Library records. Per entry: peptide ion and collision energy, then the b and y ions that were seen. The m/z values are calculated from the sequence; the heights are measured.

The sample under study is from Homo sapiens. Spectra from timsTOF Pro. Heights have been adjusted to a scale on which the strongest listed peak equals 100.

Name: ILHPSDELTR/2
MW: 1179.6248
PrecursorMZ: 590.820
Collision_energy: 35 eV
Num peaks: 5
276.167 100 y2
389.251 52 y3
518.293 37 y4
663.346 61 b6
817.405 82 y7

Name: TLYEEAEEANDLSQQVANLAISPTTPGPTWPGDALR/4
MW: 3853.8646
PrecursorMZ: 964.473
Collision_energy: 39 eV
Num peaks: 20
506.764 45 y9^2
507.245 94 b4
535.275 38 y10^2
583.801 78 y11^2
628.341 75 y6
634.325 84 y12^2
636.288 43 b5
707.325 34 b6
814.421 9 y7
836.367 47 b7
982.515 70 y19^2
1036.447 16 b9
1069.542 40 y10
1150.490 87 b10
1166.595 25 y11
1195.627 100 y23^2
1239.143 84 y24^2
1265.517 60 b11
1378.601 16 b12
1465.743 38 y14

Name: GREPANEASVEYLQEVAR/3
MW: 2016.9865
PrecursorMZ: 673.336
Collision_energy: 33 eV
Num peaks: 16
345.224 71 y3
456.712 56 b9^2
474.267 62 y4
511.262 71 b5
602.326 44 y5
625.305 43 b6
715.410 74 y6
754.348 27 b7
825.385 100 b8
837.392 85 b15^2
878.473 40 y7
912.417 58 b9
1007.516 62 y8
1011.485 27 b10
1140.528 56 b11
1193.616 67 y10